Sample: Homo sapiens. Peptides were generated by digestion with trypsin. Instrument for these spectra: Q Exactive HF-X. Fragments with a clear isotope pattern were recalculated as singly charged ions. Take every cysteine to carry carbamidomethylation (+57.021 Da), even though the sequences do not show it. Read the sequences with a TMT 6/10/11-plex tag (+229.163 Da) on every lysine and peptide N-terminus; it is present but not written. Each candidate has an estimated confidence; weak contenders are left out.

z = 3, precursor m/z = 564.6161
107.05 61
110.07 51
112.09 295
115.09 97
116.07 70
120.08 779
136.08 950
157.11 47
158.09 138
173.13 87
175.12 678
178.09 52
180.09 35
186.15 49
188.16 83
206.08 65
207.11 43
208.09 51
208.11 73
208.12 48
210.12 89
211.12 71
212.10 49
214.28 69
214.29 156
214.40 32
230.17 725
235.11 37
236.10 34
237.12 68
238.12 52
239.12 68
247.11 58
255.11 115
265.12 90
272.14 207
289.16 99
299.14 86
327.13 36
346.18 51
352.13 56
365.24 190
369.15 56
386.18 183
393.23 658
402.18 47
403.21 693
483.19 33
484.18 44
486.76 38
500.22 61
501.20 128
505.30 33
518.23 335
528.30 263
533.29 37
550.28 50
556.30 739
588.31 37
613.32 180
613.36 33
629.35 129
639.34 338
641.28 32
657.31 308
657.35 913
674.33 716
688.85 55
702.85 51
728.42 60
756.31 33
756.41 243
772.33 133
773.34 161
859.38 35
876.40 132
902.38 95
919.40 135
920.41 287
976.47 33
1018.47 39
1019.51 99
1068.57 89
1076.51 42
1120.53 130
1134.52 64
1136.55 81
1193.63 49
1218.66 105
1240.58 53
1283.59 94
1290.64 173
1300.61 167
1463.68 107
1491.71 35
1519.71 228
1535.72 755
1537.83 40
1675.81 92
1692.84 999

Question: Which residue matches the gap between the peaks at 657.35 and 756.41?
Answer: The match is valine (V): gap 99.06, residue mass 99.07.

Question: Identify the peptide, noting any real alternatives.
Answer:
1) YYTVFDRDNNR (0.99)

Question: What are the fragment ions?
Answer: 136.08 is imm. Y | 657.35 is b3+ | 120.08 is imm. F | 556.30 is b2+ | 230.17 is cleaved tag | 674.33 is y5+ | 403.21 is y3+ | 175.12 is y1+ | 393.23 is b1+ | 639.34 is b3-H2O+ | 518.23 is y4+ | 657.31 is y5-NH3+ | 112.09 is imm. R-NH3 | 528.30 is a2+ | 756.41 is b4+ | 272.14 is y2-NH3+ | 365.24 is a1+ | 386.18 is y3-NH3+ | 158.09 is y1-NH3+ | 919.40 is y7-NH3+ | 772.33 is y6-NH3+ | 629.35 is a3+ | 501.20 is y4-NH3+ | 289.16 is y2+ | 265.12 is int(YT) | 1136.55 is y9+ | 237.12 is int(YT-CO) | 500.22 is y4-H2O+ | 728.42 is a4+ | 247.11 is int(YT-H2O) | 157.11 is y1-H2O+ | 1018.47 is y8-NH3+

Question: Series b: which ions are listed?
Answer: b1, b2, b3 and b4.

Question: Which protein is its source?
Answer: Cathepsin D (CTSD, P07339), residues 393 to 403.